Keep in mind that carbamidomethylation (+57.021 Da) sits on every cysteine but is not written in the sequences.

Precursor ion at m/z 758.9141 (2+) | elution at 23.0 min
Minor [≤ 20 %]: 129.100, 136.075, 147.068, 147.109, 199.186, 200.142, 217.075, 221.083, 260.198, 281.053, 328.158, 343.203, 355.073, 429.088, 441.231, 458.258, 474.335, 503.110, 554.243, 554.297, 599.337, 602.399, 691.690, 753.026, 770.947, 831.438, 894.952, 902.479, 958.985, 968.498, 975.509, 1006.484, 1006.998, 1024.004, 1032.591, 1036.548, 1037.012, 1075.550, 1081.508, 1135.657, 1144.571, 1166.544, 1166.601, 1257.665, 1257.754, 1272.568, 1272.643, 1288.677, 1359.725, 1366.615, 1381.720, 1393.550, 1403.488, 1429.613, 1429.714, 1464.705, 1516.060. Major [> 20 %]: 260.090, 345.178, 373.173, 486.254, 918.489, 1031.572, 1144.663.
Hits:
1. SGDIIISNDGATILK 99%
PTMs: none | Mass error: -0.5 ppm | Intensity explained: 56% | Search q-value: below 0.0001 | Precursor neutral mass: 1515.814 Da | Residues whose order the peaks leave open: S1-D3, S7-D9, G10-A11, L14-K15
Peak identities: 260.198 [y2], 474.335 [y4], 602.399 [y6], 918.489 [y9], 1031.572 [y10], 1144.663 [y11], 1257.754 [y12], 260.090 [b3], 373.173 [b4], 486.254 [b5], 599.337 [b6], 1144.571 [b12], 345.178 [a4]

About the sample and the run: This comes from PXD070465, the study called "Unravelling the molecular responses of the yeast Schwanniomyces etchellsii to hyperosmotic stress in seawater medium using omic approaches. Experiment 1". Recorded for this sample: organism: Schwanniomyces etchellsii; strain: CECT 11406; material: yeast cells. Enzymatic digestion was performed using trypsin. Which instrument? TripleTOF 6600+.